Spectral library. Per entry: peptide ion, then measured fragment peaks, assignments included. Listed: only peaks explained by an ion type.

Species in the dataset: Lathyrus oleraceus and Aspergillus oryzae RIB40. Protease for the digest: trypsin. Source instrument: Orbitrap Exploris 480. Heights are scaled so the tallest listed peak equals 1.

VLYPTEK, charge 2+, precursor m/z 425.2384
(129.102 0.158) = y1-H2O
(130.086 0.095) = y1-NH3
(136.076 0.447) = Y immonium
(147.112 0.202) = y1
(185.165 1.000) = a2
(213.160 0.360) = b2
(258.143 0.068) = y2-H2O
(276.155 0.157) = y2
(319.164 0.048) = y5^2
(359.188 0.116) = y3-H2O
(377.202 0.123) = y3
(456.247 0.101) = y4-H2O
(474.257 0.837) = y4
(491.213 0.069) = internal-YPTE
(619.310 0.130) = y5-H2O
(637.321 0.900) = y5
(750.412 0.224) = y6
ID confidence: 99%

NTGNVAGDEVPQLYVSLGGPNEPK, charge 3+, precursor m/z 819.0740
(129.102 0.046) = y1-H2O
(136.076 0.497) = Y immonium
(147.113 0.056) = y1
(188.103 0.036) = a2
(198.124 0.081) = internal-PQ-CO
(201.124 0.037) = internal-SL
(212.103 0.098) = internal-PN
(216.099 0.111) = b2
(226.118 0.542) = internal-PQ
(226.155 0.051) = y2-H2O
(235.145 0.074) = internal-YV-CO
(244.134 0.035) = y4^2
(244.165 0.366) = y2
(249.160 0.042) = internal-LY-CO
(263.138 0.040) = internal-YV
(273.122 0.034) = b3
(277.154 0.041) = internal-LY
(332.161 0.084) = internal-YVS-H2O
(339.203 0.293) = internal-PQL
(341.147 0.059) = internal-PNE
(350.173 0.039) = internal-YVS
(355.200 0.039) = y3-H2O
(387.161 0.108) = b4
(398.169 0.051) = internal-GPNE
(438.270 0.030) = internal-VPQL
(458.236 0.048) = a5
(468.222 0.033) = b5-H2O
(469.203 0.074) = b5-NH3
(486.232 0.168) = b5
(502.266 0.106) = internal-PQLY
(539.261 0.061) = b6-H2O
(540.247 0.082) = b6-NH3
(557.269 0.106) = b6
(584.306 0.161) = y5
(601.335 0.105) = internal-PQLYV
(641.327 0.356) = y6
(681.325 0.041) = y7-NH3
(698.349 1.000) = y7
(711.320 0.045) = b8-H2O
(712.289 0.042) = b8-NH3
(729.310 0.038) = b8
(741.396 0.048) = y14-NH3^2
(749.899 0.153) = y14^2
(811.431 0.254) = y8
(840.350 0.054) = b9-H2O
(841.344 0.089) = b9-NH3
(858.357 0.180) = b9
(898.463 0.907) = y9
(939.422 0.141) = b10-H2O
(940.403 0.346) = b10-NH3
(957.427 0.664) = b10
(997.531 0.439) = y10
(1160.599 0.393) = y11
(1165.534 0.054) = b12-NH3
(1182.550 0.529) = b12
(1273.685 0.140) = y12
(1278.612 0.068) = b13-NH3
(1295.634 0.336) = b13
(1441.676 0.032) = b14-NH3
(1498.794 0.151) = y14
ID confidence: 99%

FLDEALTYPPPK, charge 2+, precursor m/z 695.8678
(120.081 0.711) = F immonium
(129.102 0.015) = y1-H2O
(136.075 0.034) = Y immonium
(147.113 0.027) = y1
(195.113 0.032) = internal-PP
(201.087 0.019) = internal-EA
(201.123 0.016) = internal-LD-CO
(217.082 0.018) = internal-DE-CO
(226.154 0.022) = y2-H2O
(229.118 0.052) = internal-LD
(233.165 0.701) = a2
(244.165 0.111) = y2
(245.077 0.079) = internal-DE
(261.125 0.013) = internal-YP
(261.159 0.185) = b2
(265.118 0.011) = internal-TY
(316.114 0.126) = internal-DEA
(323.209 0.019) = y3-H2O
(341.218 0.251) = y3
(358.162 0.029) = internal-LDE
(376.187 0.165) = b3
(420.259 0.031) = y4-H2O
(429.196 0.061) = internal-LDEA
(438.271 1.000) = y4
(477.234 0.026) = a4
(505.228 0.038) = b4
(576.266 0.035) = b5
(601.336 0.106) = y5
(702.384 0.155) = y6
(815.468 0.214) = y7
(886.504 0.211) = y8
(935.445 0.019) = b8-H2O
(997.544 0.016) = y9-H2O
(1015.542 0.116) = y9
(1112.556 0.023) = y10-H2O
(1130.573 0.468) = y10
(1243.663 0.057) = y11
ID confidence: 99%